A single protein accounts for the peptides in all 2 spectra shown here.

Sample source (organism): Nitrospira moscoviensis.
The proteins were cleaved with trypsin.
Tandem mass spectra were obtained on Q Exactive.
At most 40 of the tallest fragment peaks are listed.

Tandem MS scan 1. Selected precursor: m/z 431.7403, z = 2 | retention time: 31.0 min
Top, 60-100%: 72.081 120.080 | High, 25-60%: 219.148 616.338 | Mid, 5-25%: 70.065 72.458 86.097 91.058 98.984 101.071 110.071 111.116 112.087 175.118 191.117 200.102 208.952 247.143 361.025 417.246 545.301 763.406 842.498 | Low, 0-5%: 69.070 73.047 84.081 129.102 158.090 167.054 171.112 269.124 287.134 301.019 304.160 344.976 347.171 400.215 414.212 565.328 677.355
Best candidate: VFAQLER, probability 99%
Ions assigned:
- imm V, 72.081
- imm L/I, 86.097
- imm Q, 101.071
- imm R-NH3, 112.087
- imm F, 120.080
- y(1)-NH3+, 158.090
- y(1)+, 175.118
- int AQ, 200.102
- a(2)+, 219.148
- b(2)+, 247.143
- y(2)-NH3+, 287.134
- y(2)+, 304.160
- int FAQ, 347.171
- y(3)-NH3+, 400.215
- y(3)+, 417.246
- y(4)+, 545.301
- y(5)+, 616.338
- y(6)+, 763.406

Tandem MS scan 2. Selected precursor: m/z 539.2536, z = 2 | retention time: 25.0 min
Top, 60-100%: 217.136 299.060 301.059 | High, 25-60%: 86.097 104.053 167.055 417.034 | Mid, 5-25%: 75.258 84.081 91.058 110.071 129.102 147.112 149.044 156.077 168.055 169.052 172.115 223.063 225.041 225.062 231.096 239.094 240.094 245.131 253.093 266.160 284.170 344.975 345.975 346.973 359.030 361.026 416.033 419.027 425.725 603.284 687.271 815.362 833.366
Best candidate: MLTEGFDHK, probability 99%
Ions assigned:
- imm K-NH3, 84.081
- imm L/I, 86.097
- imm M, 104.053
- imm H, 110.071
- y(1)-H2O+, 129.102
- y(1)+, 147.112
- a(2)+, 217.136
- b(2)+, 245.131
- y(2)-H2O+, 266.160
- y(2)+, 284.170
- y(5)+, 603.284
- y(7)-H2O+, 815.362
- y(7)+, 833.366

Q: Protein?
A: Putative helicase (NITMOv2_3787, A0A0K2GGT4).

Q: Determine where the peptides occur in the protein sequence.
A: VFAQLER (326-332), MLTEGFDHK (343-351).

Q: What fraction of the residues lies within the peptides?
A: 16 of 593 residues (3%).